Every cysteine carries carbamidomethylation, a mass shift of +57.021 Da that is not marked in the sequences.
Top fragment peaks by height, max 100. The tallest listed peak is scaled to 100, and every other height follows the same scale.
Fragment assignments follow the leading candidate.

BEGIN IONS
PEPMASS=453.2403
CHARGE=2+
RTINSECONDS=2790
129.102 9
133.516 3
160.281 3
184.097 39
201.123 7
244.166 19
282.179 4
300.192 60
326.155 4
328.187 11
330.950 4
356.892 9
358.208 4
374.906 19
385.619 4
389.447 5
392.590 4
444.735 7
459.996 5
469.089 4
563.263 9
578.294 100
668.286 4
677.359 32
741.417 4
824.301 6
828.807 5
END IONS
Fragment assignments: y2 (244.166); y3 (358.208); y5 (578.294); y6 (677.359); b2 (328.187); y1-H2O (129.102); a1 (201.123); a2 (300.192)
Suggested sequence: K[+100.0160]VGYNPK [good]
Calculated mass: 904.4654 Da
Precursor mass error: +0.7 ppm
Bonds covered: 4 of 6
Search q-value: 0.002
Taxon: Saccharomyces cerevisiae

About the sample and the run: The sample derives from Saccharomyces cerevisiae. The sample: material: mitochondria (mitoplasts); genotype: wild type; extract: anti-succinyllysine enrichment. Digestion: trypsin. Fragmentation: HCD; instrument: LTQ Orbitrap Elite.